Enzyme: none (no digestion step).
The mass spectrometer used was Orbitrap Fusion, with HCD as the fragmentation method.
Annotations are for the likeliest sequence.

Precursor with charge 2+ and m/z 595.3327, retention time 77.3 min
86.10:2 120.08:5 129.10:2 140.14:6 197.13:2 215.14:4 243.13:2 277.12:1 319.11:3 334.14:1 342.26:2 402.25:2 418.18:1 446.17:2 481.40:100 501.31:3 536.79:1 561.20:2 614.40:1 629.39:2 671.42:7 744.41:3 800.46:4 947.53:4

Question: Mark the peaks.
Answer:
  402.25 y3+ +RQV
  501.31 y4+ +V
  614.40 y5+ +I
  671.42 y6+ +G
  800.46 y7+ +E
  947.53 y8+ +F
  243.13 b2+ +EL
  536.79 b9++
  215.14 a2+
  334.14 internal-FEG
  86.10 imm. L/I
  120.08 imm. F

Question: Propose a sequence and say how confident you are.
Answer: ELFEGIVRQV
ID confidence: confident, 99%
Other candidates: nothing close

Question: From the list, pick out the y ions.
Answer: y3, y4, y5, y6, y7 and y8.

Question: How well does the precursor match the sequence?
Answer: A theoretical m/z of 595.3324 puts the error at +0.5 ppm.

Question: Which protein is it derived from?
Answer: GTP-binding protein GEM (GEM, P55040), residues 230 to 239.